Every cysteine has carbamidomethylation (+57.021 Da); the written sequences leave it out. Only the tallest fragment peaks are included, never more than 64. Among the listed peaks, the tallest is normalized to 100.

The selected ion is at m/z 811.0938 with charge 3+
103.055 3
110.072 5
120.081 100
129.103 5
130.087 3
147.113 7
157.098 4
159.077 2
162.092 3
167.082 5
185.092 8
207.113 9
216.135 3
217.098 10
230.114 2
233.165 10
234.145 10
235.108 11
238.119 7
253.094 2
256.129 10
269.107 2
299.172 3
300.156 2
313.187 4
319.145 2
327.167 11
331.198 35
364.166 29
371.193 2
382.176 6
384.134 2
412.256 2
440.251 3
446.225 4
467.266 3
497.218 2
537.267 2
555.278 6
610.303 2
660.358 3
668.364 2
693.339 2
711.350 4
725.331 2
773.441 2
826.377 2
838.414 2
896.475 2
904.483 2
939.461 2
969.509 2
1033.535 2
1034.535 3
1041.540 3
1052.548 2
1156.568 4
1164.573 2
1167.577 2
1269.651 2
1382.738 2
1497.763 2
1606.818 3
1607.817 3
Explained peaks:
110.07 immonium H
120.08 immonium F
129.10 y1-H2O
130.09 y1-NH3
147.11 y1
157.10 y3-H2O 2+
159.08 internal SA
167.08 internal PS-H2O
185.09 internal PS
207.11 a2
216.14 y2-H2O
217.10 b2-H2O
230.11 internal SAA
234.15 y2
235.11 b2
238.12 internal PSA-H2O
253.09 internal DH
256.13 internal PSA
269.11 internal HM
300.16 internal ALD
313.19 y3-H2O
327.17 internal PSAA
331.20 y3
364.17 b3-H2O
371.19 internal AALD
382.18 b3
384.13 internal DHM
440.25 internal PSAAL
446.23 y4
497.22 internal LDHM
555.28 internal PSAALD
660.36 y6
773.44 y7
904.48 y8
1041.54 y9
1156.57 y10
1269.65 y11
1382.74 y12
1497.76 y13
Best candidate: FSFIPSAALDLLDHMLTLDPSK
Reliability: 0.99
Runners-up: none
Mods: none
Theoretical neutral mass: 2430.2505 Da
Backbone bonds with an ion: 14 of 21
Organism: Homo sapiens
Order not shown by the fragments: F1-S2, I4-L9, T17-L18

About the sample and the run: The biological material was derived from Homo sapiens. Ni-NTA purification of 6His-SUMO2(T90K) conjugates from HEK293 cell lysates, Lys-C (optionally Glu-C) digestion, anti-diGly-lysine peptide immunoprecipitation, LC-MS/MS on Q Exactive. Conditions of this sample: material: cells; method: Q Exactive LC-MS/MS. The fragmentation method was HCD.